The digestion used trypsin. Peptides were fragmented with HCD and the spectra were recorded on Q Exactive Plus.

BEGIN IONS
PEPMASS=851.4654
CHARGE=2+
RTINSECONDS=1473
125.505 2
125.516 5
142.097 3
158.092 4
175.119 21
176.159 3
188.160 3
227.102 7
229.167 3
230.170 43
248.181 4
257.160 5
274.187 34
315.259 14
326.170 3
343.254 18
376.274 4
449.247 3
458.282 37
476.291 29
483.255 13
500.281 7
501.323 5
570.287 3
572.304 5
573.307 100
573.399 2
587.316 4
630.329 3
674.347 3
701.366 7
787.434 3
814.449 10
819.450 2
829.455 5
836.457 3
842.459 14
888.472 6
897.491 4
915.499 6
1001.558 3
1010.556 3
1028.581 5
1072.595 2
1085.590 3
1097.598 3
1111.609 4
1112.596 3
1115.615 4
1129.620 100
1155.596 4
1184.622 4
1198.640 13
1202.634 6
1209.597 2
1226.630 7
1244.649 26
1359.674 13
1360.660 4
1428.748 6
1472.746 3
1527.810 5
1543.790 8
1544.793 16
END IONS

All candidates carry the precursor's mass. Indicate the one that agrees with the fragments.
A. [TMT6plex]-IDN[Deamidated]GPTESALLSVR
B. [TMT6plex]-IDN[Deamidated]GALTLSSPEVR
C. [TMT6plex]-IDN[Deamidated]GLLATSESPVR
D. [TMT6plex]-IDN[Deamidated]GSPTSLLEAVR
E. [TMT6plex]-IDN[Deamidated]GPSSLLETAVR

B, namely [TMT6plex]-IDN[Deamidated]GALTLSSPEVR. The b and y ions that match come to 12 for A, 24 for B, 16 for C, 12 for D and 12 for E.

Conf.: very high
Peak annotations:
- y1-NH3, 158.092
- y1, 175.119
- internal PE, 227.102
- tag ion, 230.170
- y2-NH3, 257.160
- y2, 274.187
- a1, 315.259
- internal PEV, 326.170
- b1, 343.254
- b2, 458.282
- y4-NH3, 483.255
- y4, 500.281
- y5-NH3, 570.287
- b3, 573.307
- y5, 587.316
- b4, 630.329
- y6, 674.347
- b5, 701.366
- y7, 787.434
- b6, 814.449
- parent-H2O²⁺, 842.459
- y8, 888.472
- b7-H2O, 897.491
- b7, 915.499
- y9, 1001.558
- b8, 1028.581
- y10, 1072.595
- b9-H2O, 1097.598
- y11-H2O, 1111.609
- y11-NH3, 1112.596
- b9, 1115.615
- y11, 1129.620
- b10, 1202.634
- y12-H2O, 1226.630
- y12, 1244.649
- y13, 1359.674
- b12, 1428.748
- b13, 1527.810